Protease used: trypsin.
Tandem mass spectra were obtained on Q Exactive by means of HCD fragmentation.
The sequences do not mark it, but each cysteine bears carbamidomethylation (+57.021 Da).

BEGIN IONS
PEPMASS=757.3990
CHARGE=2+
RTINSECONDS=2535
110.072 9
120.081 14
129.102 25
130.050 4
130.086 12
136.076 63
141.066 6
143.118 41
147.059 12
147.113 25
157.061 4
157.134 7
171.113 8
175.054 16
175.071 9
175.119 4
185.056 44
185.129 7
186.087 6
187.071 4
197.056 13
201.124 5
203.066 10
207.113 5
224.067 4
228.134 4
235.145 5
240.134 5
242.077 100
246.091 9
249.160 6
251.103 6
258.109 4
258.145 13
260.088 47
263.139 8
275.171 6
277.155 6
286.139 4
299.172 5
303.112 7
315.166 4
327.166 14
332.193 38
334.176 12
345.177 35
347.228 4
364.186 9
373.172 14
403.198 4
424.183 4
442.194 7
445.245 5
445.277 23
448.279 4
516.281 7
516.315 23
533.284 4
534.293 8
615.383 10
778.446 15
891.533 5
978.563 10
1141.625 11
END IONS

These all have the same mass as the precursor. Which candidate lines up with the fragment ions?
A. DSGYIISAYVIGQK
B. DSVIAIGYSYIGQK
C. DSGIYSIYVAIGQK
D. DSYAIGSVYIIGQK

Option: C; peptide: DSGIYSIYVAIGQK.

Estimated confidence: confident
Marked peaks:
147.113,y1
275.171,y2
332.193,y3
445.277,y4
516.315,y5
615.383,y6
778.446,y7
891.533,y8
978.563,y9
1141.625,y10
203.066,b2
260.088,b3
373.172,b4
129.102,y1-H2O
130.086,y1-NH3
258.145,y2-NH3
315.166,y3-NH3
185.056,b2-H2O
242.077,b3-H2O
175.071,a2
345.177,a4
143.118,internal GI-CO
157.134,internal AI-CO
171.113,internal GI
185.129,internal AI
186.087,internal GQ
201.124,internal SI
235.145,internal YV-CO
249.160,internal IY-CO
251.103,internal YS
263.139,internal YV
277.155,internal IY
299.172,internal IGQ
334.176,internal GIY
364.186,internal IYS
136.076,Imm-Y